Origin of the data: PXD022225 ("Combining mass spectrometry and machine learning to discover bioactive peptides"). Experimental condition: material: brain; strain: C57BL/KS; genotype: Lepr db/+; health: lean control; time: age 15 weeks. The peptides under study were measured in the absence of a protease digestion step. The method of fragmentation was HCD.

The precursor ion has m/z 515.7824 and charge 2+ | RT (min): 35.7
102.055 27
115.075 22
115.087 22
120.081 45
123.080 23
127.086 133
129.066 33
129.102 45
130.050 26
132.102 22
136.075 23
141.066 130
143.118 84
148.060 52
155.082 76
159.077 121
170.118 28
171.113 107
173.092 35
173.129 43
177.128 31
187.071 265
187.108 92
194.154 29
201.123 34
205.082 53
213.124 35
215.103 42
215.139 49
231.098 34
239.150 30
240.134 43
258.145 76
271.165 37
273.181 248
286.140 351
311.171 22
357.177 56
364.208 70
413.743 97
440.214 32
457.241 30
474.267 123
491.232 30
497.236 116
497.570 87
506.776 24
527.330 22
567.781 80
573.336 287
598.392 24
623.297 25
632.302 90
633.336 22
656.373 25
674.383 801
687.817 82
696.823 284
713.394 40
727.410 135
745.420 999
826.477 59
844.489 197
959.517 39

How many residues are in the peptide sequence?
It contains 10 residues.

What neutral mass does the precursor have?
The expression (m/z − 1.00728) × 2 evaluates to 1029.550 Da.

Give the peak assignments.
148.060 y1 +E, 205.082 y2 +G, 474.267 y4 +RL, 573.336 y5 +V, 674.383 y6 +T, 745.420 y7 +A, 844.489 y8 +V, 959.517 y9 +D, 187.071 b2 +AD, 286.140 b3 +V, 357.177 b4 +A, 713.394 b7 +TVR, 826.477 b8 +L, 413.743 b8²⁺, 130.050 y1-H2O, 457.241 y4-NH3, 656.373 y6-H2O, 727.410 y7-H2O, 364.208 y7-H2O²⁺, 440.214 b5-H2O, 159.077 a2, 258.145 a3, 506.776 parent-H2O²⁺, 143.118 int. VA-CO, 155.082 int. AT-H2O, 171.113 int. VA, 173.092 int. AT, 173.129 int. TV-CO, 187.108 int. DV-CO, 201.123 int. TV, 215.103 int. DV, 102.055 imm. E

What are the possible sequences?
ADVATVRLGE, 99%

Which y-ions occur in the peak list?
y1, y2, y4, y5, y6, y7, y8 and y9.